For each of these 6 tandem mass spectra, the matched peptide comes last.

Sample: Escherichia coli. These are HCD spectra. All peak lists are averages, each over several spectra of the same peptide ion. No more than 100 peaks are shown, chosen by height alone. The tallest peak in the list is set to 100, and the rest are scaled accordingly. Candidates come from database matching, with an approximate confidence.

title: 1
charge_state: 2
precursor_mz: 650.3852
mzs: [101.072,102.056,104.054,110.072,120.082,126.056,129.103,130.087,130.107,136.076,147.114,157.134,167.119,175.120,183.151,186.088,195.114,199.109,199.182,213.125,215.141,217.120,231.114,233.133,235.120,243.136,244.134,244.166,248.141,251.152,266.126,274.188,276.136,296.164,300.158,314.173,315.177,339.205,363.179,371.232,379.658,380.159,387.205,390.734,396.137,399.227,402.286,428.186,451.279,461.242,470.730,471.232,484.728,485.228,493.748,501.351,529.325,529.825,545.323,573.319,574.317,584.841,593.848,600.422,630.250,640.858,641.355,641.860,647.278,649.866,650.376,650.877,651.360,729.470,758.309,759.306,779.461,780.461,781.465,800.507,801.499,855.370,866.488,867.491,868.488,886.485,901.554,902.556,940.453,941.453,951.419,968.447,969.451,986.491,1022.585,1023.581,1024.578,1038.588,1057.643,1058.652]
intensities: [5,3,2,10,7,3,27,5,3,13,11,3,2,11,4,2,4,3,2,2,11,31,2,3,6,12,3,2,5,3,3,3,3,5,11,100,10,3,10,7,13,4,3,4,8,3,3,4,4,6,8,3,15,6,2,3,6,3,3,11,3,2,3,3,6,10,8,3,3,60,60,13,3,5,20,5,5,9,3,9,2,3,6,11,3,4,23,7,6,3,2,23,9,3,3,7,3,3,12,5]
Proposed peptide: LEGVTAEVVKVR
Assignment confidence: 0.99
Explained intensity: 18%
Fragment annotation:
901.55: y8
1057.64: y10
243.14: b2
215.14: a2
300.16: b3
175.12: y1
800.51: y7
902.56: y8 M+1
371.23: a4
529.33: y10++
729.47: y6
1058.65: y10 M+1
451.28: y8++
102.06: Imm-E
501.35: y4
274.19: y2
593.85: y11++
402.29: y3
600.42: y5
529.83: y10++ M+1
399.23: b4
801.50: y7 M+1
584.84: y11-H2O++

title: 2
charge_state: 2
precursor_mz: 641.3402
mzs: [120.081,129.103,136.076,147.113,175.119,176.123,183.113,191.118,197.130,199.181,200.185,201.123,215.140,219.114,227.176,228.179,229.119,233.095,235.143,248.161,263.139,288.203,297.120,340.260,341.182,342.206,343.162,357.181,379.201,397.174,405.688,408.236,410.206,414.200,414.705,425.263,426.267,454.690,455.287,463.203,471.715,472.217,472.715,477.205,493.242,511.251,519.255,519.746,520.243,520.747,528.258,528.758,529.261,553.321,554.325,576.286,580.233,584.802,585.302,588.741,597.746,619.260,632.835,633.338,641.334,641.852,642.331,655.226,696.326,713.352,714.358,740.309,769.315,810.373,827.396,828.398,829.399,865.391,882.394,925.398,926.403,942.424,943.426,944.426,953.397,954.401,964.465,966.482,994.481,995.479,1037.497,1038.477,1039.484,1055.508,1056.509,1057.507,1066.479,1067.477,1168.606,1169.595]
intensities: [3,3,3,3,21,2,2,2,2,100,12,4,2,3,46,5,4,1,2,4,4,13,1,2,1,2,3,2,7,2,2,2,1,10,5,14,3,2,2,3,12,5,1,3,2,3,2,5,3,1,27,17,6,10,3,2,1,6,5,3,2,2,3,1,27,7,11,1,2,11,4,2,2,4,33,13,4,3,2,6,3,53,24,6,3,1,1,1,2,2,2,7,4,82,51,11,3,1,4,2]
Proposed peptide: LILDNC(cam)QHIR
Assignment confidence: 0.99
Explained intensity: 87%
Fragment annotation:
199.18: a2
1055.51: y8
942.42: y7
1056.51: y8 M+1
227.18: b2
827.40: y6
641.33: precursor++
528.26: y8++
943.43: y7 M+1
175.12: y1
528.76: y8++ M+1
425.26: y3
288.20: y2
828.40: y6 M+1
471.72: y7++
200.19: a2 M+1
1057.51: y8 M+2
713.35: y5
414.20: y6++
553.32: y4
1038.48: y8-NH3
925.40: y7-NH3
584.80: y9++
944.43: y7 M+2
529.26: y8++ M+2
472.22: y7++ M+1
228.18: b2 M+1
585.30: y9++ M+1
519.75: y8-NH3++
414.71: y6++ M+1
1039.48: y8-NH3 M+1
714.36: y5 M+1
810.37: y6-NH3
829.40: y6 M+2
201.12: int LD-CO
229.12: int LD
426.27: y3 M+1
520.24: y8-NH3++ M+1
463.20: y7-NH3++
343.16: int LDN
632.84: precursor-NH3++
926.40: y7-NH3 M+1
554.33: y4 M+1
576.29: y9-NH3++
994.48: b8
408.24: y3-NH3
405.69: y6-NH3++
357.18: y5++
696.33: y5-NH3
995.48: b8 M+1
519.26: y8-H2O++
340.26: b3
1037.50: y8-H2O
455.29: b4
176.12: y1 M+1
342.21: int ILD
633.34: precursor-NH3++ M+1
520.75: y8-NH3++ M+2
472.72: y7++ M+2
966.48: a8

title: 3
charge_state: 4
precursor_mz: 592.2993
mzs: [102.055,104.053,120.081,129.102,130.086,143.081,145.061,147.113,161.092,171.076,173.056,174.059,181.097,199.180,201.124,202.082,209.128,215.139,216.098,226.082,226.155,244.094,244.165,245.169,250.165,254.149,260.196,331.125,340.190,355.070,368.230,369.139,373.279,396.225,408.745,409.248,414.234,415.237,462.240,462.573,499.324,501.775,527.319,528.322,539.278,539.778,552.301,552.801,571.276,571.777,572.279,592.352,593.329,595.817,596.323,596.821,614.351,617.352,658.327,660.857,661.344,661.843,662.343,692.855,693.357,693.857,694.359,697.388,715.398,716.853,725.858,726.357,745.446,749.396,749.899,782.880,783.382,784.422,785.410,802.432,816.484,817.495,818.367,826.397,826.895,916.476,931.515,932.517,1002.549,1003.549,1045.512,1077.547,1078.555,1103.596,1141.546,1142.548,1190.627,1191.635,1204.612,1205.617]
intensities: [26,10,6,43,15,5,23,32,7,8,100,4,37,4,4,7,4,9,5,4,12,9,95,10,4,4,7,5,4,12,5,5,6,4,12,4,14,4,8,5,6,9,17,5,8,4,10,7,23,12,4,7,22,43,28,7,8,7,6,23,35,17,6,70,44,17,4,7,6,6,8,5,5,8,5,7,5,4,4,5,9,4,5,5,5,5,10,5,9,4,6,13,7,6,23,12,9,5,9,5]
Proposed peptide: KIGDISTSNEMSTADAKEDLIK
Assignment confidence: 0.99
Explained intensity: 38%
Fragment annotation:
595.82: y11++
129.10: y1-H2O
147.11: y1
596.32: y11++ M+1
102.06: Imm-E
527.32: b5
130.09: y1-NH3
414.23: b4
408.75: y7++
552.30: y10++
931.52: y8
104.05: Imm-M
1190.63: y11
1002.55: y9
816.48: y7
501.78: y9++
614.35: b6
725.86: y13++
697.39: b7-H2O
260.20: y2
782.88: y14++
596.82: y11++ M+2
617.35: y5
552.80: y10++ M+1
716.85: y13-H2O++
373.28: y3
715.40: b7
1103.60: y10
499.32: a5
1045.51: b10
916.48: b9
1191.64: y11 M+1
745.45: y6
726.36: y13++ M+1
826.40: y15++
528.32: b5 M+1
331.13: int SNE
826.90: y15++ M+1
783.38: y14++ M+1
802.43: b8
932.52: y8 M+1
415.24: b4 M+1
817.50: y7 M+1
396.23: b4-H2O
785.41: b8-NH3
409.25: y7++ M+1
784.42: b8-H2O
1003.55: y9 M+1

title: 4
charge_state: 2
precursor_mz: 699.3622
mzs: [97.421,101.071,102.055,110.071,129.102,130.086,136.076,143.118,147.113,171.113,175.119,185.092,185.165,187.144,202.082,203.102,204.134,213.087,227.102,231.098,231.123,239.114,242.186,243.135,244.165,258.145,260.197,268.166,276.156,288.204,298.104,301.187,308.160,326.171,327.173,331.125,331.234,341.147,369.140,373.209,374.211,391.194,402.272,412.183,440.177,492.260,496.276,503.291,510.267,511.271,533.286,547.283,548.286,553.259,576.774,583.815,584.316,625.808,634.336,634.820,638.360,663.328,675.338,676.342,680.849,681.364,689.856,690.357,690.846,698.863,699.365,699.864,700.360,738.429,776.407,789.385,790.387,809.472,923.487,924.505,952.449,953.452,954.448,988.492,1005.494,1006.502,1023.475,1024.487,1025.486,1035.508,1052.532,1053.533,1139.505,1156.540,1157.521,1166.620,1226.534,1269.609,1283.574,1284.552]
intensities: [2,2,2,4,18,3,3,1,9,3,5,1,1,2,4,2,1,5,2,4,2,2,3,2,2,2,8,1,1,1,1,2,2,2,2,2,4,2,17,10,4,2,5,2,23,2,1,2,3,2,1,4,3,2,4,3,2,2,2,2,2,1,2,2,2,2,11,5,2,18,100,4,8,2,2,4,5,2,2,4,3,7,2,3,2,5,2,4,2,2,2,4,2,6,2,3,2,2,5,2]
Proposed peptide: KISGADDAHWAVK
Assignment confidence: 0.90
Explained intensity: 35%
Fragment annotation:
699.37: precursor++
129.10: y1-H2O
147.11: y1
1156.54: y11
699.86: precursor++ M+1
110.07: Imm-H
576.77: b11++
130.09: y1-NH3
242.19: b2
503.29: y4
1139.51: y11-NH3
1269.61: y12
690.85: precursor-NH3++

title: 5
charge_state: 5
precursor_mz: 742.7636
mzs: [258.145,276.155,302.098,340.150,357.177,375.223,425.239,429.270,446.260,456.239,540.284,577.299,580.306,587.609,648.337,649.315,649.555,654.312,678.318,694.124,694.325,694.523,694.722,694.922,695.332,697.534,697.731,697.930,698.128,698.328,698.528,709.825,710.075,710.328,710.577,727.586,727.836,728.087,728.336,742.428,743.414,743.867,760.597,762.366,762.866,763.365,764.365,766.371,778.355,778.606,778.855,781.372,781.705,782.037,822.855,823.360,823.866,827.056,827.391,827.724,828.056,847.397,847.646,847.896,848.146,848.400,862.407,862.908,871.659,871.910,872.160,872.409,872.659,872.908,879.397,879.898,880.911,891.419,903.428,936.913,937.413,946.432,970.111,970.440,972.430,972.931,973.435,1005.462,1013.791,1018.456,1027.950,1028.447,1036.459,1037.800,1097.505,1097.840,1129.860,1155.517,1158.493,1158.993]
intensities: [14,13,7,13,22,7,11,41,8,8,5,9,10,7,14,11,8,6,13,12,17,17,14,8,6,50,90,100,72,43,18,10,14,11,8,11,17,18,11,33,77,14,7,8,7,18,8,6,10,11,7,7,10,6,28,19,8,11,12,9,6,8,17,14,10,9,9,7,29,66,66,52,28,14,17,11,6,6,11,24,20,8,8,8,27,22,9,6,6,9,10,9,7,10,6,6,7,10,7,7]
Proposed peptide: LIPPSQTFPRPAPMSEAEFRWEHNQDAMAVEK
Assignment confidence: 0.90
Explained intensity: 39%
Fragment annotation:
697.93: y30^5 M+2
697.73: y30^5 M+1
698.13: y30^5 M+3
871.91: y14-H2O++
872.41: y14-H2O++ M+1
697.53: y30^5
972.43: y16-NH3++
936.91: y15-NH3++
972.93: y16-NH3++ M+1
937.41: y15-NH3++ M+1
763.37: y7
872.91: y14-H2O++ M+2
648.34: y6
258.15: y2-H2O
276.16: y2
973.44: y16-NH3++ M+2
577.30: y5
764.37: y7 M+1
446.26: y4
1036.46: y17-H2O++
587.61: y14+++
375.22: y3
1005.46: y9
891.42: y8

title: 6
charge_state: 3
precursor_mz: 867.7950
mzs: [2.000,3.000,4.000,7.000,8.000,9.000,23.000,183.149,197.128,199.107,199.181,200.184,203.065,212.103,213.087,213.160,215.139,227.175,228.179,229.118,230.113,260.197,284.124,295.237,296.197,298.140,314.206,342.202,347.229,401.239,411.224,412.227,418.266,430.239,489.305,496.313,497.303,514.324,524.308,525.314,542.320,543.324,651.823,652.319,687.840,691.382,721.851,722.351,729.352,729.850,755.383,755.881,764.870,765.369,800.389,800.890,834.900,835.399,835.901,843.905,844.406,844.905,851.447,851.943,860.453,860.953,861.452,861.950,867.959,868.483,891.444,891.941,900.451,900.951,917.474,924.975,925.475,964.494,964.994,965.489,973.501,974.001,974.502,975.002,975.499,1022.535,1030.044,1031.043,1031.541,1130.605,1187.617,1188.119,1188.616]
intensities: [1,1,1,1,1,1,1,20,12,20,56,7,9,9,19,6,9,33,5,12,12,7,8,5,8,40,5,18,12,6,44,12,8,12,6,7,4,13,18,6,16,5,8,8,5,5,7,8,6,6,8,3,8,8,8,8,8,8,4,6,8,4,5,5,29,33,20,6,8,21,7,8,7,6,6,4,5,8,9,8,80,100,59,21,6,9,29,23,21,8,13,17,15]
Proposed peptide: LIDSIIPEPLGGAHRN(deam)PEAMAASLK
Assignment confidence: 0.90
Explained intensity: 29%
Fragment annotation:
199.18: a2
411.22: b4-H2O
298.14: int PEA
227.18: b2
342.20: b3
524.31: b5-H2O
542.32: b5
514.32: a5
230.11: int AAS
412.23: b4-H2O M+1
347.23: y3
212.10: int AAS-H2O
418.27: y4
260.20: y2
900.45: y9-NH3
200.18: a2 M+1
401.24: y4-NH3
489.31: y5
917.47: y9
525.31: b5-H2O M+1
228.18: b2 M+1
543.32: b5 M+1
691.38: y7
314.21: a3